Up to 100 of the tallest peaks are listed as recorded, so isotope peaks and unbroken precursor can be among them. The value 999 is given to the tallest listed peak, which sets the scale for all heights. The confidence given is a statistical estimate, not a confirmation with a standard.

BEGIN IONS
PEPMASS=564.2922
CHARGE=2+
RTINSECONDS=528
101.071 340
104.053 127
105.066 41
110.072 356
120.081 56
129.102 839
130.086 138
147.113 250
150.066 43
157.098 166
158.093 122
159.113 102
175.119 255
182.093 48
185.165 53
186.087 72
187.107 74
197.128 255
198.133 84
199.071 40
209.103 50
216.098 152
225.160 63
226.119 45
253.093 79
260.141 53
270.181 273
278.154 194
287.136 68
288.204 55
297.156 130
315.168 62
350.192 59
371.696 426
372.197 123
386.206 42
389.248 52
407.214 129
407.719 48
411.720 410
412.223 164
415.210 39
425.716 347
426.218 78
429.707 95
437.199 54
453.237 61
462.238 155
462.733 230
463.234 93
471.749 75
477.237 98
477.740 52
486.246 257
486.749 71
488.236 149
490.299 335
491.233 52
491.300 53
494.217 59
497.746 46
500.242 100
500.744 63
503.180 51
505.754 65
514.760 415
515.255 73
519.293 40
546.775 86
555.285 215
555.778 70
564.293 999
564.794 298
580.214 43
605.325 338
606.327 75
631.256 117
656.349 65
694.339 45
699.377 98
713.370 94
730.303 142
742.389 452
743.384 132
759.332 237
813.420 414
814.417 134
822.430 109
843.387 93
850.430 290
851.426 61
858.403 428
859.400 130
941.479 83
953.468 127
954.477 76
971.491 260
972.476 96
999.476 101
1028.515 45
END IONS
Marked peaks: y1 +R 175.119 | y2 +I 288.204 | y3 +T 389.248 | y4 +T 490.299 | y5 +D 605.325 | y6 +H 742.389 | y6^2 371.696 | y7 +A 813.420 | y7^2 407.214 | y8 +Q 941.479 | y9 +S 1028.515 | y9^2 514.760 | b2 +VS 187.107 | b3 +Q 315.168 | b4 +A 386.206 | b9 953.468 | b9^2 477.237 | y1-NH3 158.093 | y8-H2O^2 462.238 | y8-NH3^2 462.733 | y9-H2O^2 505.754 | b3-H2O 297.156 | a2 159.113 | prec-H2O^2 555.285 | prec-NH3^2 555.778 | prec^2 564.293 | internal SQA 287.136 | imm Q 101.071 | imm H 110.072 | y6^2+i 372.197 | y7^2+i 407.719 | y8-NH3^2+i 463.234 | b9^2+i 477.740 | y4+i 491.300 | prec^2+i 564.794 | y5+i 606.327 | y7+i 814.417 | b9+i 954.477
Best candidate: VSQAHDTTIR (99%)
Modifications: none | Elemental formula: C46H78N16O17 | Precursor error: -2.9 ppm | Matched intensity: 47% | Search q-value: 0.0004 | Organism: Salmo salar | Termini: one end was not made by the enzyme

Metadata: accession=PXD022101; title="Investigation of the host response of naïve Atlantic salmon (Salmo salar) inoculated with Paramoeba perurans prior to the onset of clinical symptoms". Species of origin: Salmo salar. The sample: material: blood serum. Proteins were subjected to digestion with trypsin. Spectra were recorded on Q Exactive using HCD fragmentation.